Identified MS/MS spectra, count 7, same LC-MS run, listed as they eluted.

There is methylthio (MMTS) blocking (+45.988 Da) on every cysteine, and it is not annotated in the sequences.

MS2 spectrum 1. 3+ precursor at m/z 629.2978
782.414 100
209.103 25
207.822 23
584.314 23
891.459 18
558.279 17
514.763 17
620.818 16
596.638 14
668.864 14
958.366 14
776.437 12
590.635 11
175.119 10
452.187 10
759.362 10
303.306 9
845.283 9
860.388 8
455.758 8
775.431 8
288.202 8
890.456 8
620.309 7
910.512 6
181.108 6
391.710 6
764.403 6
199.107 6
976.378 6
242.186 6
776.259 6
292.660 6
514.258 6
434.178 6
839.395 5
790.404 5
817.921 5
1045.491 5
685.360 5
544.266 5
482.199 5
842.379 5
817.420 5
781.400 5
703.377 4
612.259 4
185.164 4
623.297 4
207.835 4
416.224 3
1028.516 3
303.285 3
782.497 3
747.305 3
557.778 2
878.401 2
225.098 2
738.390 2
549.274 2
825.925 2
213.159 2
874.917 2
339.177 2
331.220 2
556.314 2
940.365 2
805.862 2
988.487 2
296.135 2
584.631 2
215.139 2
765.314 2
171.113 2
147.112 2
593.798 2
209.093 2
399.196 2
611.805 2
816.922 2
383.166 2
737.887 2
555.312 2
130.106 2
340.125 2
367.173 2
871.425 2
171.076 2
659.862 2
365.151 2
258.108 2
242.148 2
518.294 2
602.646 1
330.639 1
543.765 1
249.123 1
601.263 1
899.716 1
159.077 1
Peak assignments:
159.077 → int(AS)
171.113 → int(PT-CO)
175.119 → y1
181.108 → a2
199.107 → int(PT)
209.103 → b2
242.186 → int(LK)
292.660 → y6++
296.135 → b3
383.166 → b4
391.710 → y8++
399.196 → y4-NH3
416.224 → y4
452.187 → b5-H3PO4
455.758 → y9++
555.312 → int(PESLK)
584.314 → y6
596.638 → precursor-H3PO4+++
601.263 → b11++
623.297 → precursor-H2O+++
659.862 → y13-H2O++
668.864 → y13++
685.360 → y7
703.377 → y14-H3PO4++
764.403 → y8-H2O
765.314 → b8-H3PO4
776.259 → b7
782.414 → y8
790.404 → y16-H3PO4++
825.925 → y17-H3PO4++
839.395 → y16++
845.283 → b8-H2O
874.917 → y17++
878.401 → b9-H3PO4
910.512 → y9
958.366 → b9-H2O
976.378 → b9
Candidates, best first:
1. HASSS(ph)PESLKPTPAPGSR | confident
Chemical formula: C76H125N24O30P; Bond coverage: 12 of 17; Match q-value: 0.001; Source protein: Serine/arginine repetitive matrix protein 2 (Srrm2, Q8BTI8); Taxon: Mus musculus; Observed mass: 1884.872 Da; Order not fixed by the main ion series: P6-E7, S8-L9, P13-A14, P15-S17

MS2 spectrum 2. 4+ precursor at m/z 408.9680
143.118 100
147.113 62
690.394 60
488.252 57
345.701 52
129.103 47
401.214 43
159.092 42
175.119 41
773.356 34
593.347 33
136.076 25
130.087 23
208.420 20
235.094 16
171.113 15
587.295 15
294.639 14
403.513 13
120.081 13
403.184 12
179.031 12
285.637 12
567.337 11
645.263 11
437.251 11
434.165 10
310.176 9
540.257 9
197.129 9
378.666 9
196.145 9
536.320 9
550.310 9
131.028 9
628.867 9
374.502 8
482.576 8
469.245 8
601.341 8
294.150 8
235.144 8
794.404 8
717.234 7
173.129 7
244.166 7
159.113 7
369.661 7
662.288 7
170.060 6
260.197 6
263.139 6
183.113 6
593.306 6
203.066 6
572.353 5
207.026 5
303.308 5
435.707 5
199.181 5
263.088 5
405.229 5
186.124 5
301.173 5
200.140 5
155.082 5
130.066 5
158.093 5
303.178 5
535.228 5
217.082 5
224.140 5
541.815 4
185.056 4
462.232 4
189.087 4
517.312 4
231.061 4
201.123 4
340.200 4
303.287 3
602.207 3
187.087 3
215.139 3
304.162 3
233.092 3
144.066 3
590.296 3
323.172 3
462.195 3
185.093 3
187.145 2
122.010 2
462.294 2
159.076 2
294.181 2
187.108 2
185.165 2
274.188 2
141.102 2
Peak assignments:
136.076 → imm Y
143.118 → a2
158.093 → y1-NH3
171.113 → b2
175.119 → y1
200.140 → a3
274.188 → y2
340.200 → int(PNK)
345.701 → y6++
434.165 → int(GCAR)
437.251 → y3
469.245 → y12+++
488.252 → y13+++
536.320 → y4
590.296 → b12-NH3++
593.347 → y5
628.867 → y11++
690.394 → y6
Candidates, best first:
1. GLGCARPNKPGVYVR | confident
Chemical formula: C70H117N23O18S2; Bond coverage: 9 of 14; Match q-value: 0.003; Source protein: Plasminogen (Plg, P20918); Taxon: Mus musculus; Observed mass: 1631.843 Da; Order not fixed by the main ion series: G1-L2, A5-K9

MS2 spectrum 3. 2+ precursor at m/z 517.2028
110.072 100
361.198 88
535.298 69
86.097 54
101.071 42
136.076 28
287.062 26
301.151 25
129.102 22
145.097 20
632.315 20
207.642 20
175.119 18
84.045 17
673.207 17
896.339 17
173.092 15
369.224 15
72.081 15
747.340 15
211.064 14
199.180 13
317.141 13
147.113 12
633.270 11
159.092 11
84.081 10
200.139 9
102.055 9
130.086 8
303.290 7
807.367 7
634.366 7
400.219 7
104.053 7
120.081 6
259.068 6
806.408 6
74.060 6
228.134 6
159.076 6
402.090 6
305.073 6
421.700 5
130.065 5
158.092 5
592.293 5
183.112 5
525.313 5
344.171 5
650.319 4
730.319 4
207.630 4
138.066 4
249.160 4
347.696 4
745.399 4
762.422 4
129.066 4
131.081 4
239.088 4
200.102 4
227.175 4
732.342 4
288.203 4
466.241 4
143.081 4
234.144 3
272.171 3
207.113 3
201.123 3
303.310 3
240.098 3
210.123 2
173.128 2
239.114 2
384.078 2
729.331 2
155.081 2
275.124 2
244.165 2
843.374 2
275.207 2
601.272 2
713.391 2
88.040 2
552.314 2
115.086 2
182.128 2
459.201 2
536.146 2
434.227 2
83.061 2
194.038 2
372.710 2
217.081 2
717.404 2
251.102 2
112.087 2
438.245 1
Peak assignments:
72.081 → imm V
88.040 → imm D
110.072 → imm H
112.087 → imm R-NH3
158.092 → y1-NH3
159.092 → imm W
175.119 → y1
259.068 → a2
287.062 → b2
344.171 → y2-NH3
361.198 → y2
384.078 → b3-H2O
402.090 → b3
459.201 → y3-NH3
632.315 → y5
673.207 → b6
729.331 → y6-H2O
730.319 → y6-NH3
747.340 → y6
896.339 → y7
Candidates, best first:
1. HCN(deam)GVDWR | confident
Chemical formula: C42H60N14O13S2; Bond coverage: 5 of 7; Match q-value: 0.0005; Source protein: Eukaryotic translation initiation factor 3 subunit D (Eif3d, O70194); Taxon: Mus musculus; Observed mass: 1032.391 Da; Order not fixed by the main ion series: G4-D6

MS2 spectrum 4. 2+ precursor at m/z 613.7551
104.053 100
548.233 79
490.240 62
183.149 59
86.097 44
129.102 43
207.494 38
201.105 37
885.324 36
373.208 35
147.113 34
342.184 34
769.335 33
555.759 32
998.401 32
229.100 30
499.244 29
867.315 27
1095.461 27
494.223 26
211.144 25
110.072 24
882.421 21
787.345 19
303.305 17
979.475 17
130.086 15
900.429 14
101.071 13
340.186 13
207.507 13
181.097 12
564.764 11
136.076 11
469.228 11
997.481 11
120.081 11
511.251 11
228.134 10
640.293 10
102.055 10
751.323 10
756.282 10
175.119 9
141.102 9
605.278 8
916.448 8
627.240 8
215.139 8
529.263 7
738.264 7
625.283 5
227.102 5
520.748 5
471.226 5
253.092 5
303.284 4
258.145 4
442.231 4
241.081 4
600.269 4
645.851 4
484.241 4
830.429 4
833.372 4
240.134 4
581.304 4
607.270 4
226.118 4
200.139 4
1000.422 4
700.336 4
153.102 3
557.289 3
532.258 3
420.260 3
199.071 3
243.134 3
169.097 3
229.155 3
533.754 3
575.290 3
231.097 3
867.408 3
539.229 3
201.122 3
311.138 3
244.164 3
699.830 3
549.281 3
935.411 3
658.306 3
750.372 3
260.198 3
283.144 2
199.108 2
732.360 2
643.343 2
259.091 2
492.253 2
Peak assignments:
86.097 → imm L/I
102.055 → imm E
104.053 → imm M
129.102 → y1-H2O
130.086 → y1-NH3
147.113 → y1
183.149 → int(PI-CO)
199.108 → int(PE-CO)
201.105 → a2
211.144 → int(PI)
215.139 → int(IE-CO)
227.102 → int(PE)
229.100 → b2
231.097 → int(EE-CO)
241.081 → int(EE-H2O)
243.134 → int(IE)
258.145 → y2-H2O
259.091 → int(EE)
340.186 → int(PIE)
342.184 → b3
373.208 → y3
442.231 → y4-H3PO4
469.228 → int(PIEE)
471.226 → b4
499.244 → y9-H3PO4++
529.263 → y5-H3PO4
539.229 → y9-H2O++
548.233 → y9++
564.764 → precursor-H3PO4++
600.269 → b5
627.240 → y5
658.306 → y6-H3PO4
738.264 → y6-H2O
756.282 → y6
787.345 → y7-H3PO4
867.315 → y7-H2O
885.324 → y7
900.429 → y8-H3PO4
997.481 → y9-H3PO4
998.401 → y8
1095.461 → y9
Candidates, best first:
1. MPIEESS(ph)PEK | fairly confident
2. MPIEES(ph)SPEK | doubtful
Chemical formula: C48H80N11O22PS; Bond coverage: 7 of 9; Source protein: Nuclear receptor corepressor 1 (Ncor1, Q60974); Taxon: Mus musculus; Observed mass: 1225.496 Da; Order not fixed by the main ion series: S6-S7, P8-E9

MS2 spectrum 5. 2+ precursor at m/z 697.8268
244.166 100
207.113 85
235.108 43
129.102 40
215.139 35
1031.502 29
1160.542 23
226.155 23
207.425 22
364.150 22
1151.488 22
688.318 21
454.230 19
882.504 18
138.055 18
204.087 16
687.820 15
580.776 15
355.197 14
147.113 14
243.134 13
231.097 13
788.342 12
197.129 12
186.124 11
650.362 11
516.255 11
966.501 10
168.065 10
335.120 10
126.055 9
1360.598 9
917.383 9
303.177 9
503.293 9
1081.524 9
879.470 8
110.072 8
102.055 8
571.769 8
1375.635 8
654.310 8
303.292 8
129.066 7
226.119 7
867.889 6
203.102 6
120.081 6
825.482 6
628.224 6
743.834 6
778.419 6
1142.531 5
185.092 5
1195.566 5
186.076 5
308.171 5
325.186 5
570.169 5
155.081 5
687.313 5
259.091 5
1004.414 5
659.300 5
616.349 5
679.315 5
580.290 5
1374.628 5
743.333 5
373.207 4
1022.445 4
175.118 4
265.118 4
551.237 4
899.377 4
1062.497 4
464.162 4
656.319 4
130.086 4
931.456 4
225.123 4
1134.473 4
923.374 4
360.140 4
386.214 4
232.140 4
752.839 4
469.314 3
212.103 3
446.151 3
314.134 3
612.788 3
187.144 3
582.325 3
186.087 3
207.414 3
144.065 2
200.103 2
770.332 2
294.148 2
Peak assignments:
102.055 → imm E
120.081 → imm F
129.102 → y1-H2O
130.086 → y1-NH3
147.113 → y1
186.124 → int(GK)
207.113 → a2
226.119 → int(PQ)
226.155 → y2-H2O
235.108 → b2
244.166 → y2
325.186 → int(PQV)
335.120 → int(CGK)
355.197 → y3-H2O
364.150 → b3
373.207 → y3
454.230 → int(PQVE)
464.162 → int(ECGK)
516.255 → y9++
570.169 → b5
571.769 → y10-H2O++
580.776 → y10++
582.325 → y5-H2O
654.310 → y11++
825.482 → y7
882.504 → y8
923.374 → b8
1022.445 → b9
1031.502 → y9
1142.531 → y10-H2O
1151.488 → b10
1160.542 → y10
Candidates, best first:
1. SFECGKPQVEPK | confident
Chemical formula: C60H95N15O19S2; Bond coverage: 9 of 11; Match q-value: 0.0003; Source protein: Plasminogen (Plg, P20918); Taxon: Mus musculus; Observed mass: 1393.639 Da; Order not fixed by the main ion series: K6-Q8

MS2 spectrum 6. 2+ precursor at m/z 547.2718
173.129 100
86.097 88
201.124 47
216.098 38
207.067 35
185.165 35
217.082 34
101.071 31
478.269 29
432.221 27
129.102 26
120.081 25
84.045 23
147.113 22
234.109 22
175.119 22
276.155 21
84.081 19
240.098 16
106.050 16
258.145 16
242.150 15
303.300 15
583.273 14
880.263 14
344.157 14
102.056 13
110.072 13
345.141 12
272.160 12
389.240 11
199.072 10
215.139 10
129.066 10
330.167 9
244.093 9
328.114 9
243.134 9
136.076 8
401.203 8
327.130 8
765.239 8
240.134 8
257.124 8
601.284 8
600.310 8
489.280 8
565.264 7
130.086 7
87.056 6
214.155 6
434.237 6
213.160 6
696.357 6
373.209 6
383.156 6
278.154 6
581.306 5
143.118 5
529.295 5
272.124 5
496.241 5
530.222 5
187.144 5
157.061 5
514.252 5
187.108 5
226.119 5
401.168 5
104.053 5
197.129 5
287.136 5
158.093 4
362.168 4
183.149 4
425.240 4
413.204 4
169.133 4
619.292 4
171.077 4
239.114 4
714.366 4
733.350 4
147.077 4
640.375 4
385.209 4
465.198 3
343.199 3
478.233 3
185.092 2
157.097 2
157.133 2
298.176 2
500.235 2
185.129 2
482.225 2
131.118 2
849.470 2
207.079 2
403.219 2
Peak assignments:
84.045 → imm E-H2O
86.097 → imm L/I
101.071 → imm Q
102.056 → imm E
106.050 → y1
173.129 → a2
201.124 → b2
216.098 → y2-H2O
217.082 → y2-NH3
234.109 → y2
330.167 → b3
343.199 → int(TLQ)
344.157 → y3-H2O
345.141 → y3-NH3
362.168 → y3
403.219 → int(STTL)
500.235 → b5-H2O
601.284 → b6-H2O
619.292 → b6
714.366 → b7-H2O
Candidates, best first:
1. SLESTTLQQS | confident
Chemical formula: C44H76N12O20; Bond coverage: 6 of 9; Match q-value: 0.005; Source protein: Probable helicase senataxin (Setx, A2AKX3); Taxon: Mus musculus; Observed mass: 1092.529 Da; Order not fixed by the main ion series: S1-L2, S4-T6

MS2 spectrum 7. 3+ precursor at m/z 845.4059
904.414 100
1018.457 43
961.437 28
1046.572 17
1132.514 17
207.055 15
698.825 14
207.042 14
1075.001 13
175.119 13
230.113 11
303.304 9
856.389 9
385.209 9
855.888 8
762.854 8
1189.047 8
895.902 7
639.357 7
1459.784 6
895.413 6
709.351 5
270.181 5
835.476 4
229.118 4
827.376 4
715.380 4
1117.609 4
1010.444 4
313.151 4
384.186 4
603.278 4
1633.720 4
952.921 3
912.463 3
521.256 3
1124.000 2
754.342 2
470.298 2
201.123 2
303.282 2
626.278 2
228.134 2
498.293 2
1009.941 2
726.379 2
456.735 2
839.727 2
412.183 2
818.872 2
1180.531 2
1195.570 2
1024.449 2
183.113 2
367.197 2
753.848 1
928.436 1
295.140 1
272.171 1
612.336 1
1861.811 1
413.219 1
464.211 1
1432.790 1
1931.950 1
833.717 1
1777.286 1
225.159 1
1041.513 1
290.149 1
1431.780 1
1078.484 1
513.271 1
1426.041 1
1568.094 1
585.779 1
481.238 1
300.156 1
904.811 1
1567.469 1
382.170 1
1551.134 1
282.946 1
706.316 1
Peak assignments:
175.119 → y1
201.123 → int(LD-CO)
228.134 → int(LN)
229.118 → int(LD)
270.181 → b3
290.149 → y2
367.197 → b4-H2O
385.209 → b4
412.183 → int(PGEQ)
413.219 → y7++
456.735 → y8++
470.298 → a5
498.293 → b5
521.256 → y9++
585.779 → y10++
612.336 → b6
698.825 → y12++
709.351 → b7-NH3
726.379 → b7
753.848 → y13-H2O++
754.342 → y13-NH3++
762.854 → y13++
818.872 → y14-NH3++
827.376 → y14++
855.888 → y15++
856.389 → y15++ 13C
895.413 → y16-H2O++
895.902 → y16-NH3++
904.414 → y16++
912.463 → y8
952.921 → y17-NH3++
961.437 → y17++
1009.941 → y18-NH3++
1010.444 → y18-NH3++ 13C
1018.457 → y18++
1041.513 → y9
1075.001 → y19++
1124.000 → y20-NH3++
1132.514 → y20++
1180.531 → y21-NH3++
1189.047 → y21++
Candidates, best first:
1. GVLDLNNPGEQPEEESPGRPQDR with an M+1 precursor | confident
Chemical formula: C104H165N33O41; Bond coverage: 16 of 22; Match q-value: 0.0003; Source protein: Histone-lysine N-methyltransferase 2B (Kmt2b, O08550); Taxon: Mus musculus; Observed mass: 2533.196 Da (M+1 peak); Order not fixed by the main ion series: G1-V2, P12-E13, P17-Q21

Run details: Sample species: Mus musculus. The study asks how Fgf/Erk signalling inhibition in mouse trophoblast stem cells turns the repressor Erf into a partner of the NCoR1/2 co-repressor complex to drive differentiation. Flag-tagged Erf or Tbl1x was pulled down from nuclear extracts of PD0325901-treated cells and interactors were identified by mass spectrometry. These two runs are Tbl1x-3xFlag pull-downs after PD treatment. Anti-FLAG M2 co-immunoprecipitation from nuclear extracts of Tbl1x-3xFlag trophoblast stem cells; on-bead trypsin/LysC digestion; nano RSLC coupled to Orbitrap Fusion Lumos or Q Exactive HF. Proteins were digested with trypsin. Frag. method: HCD.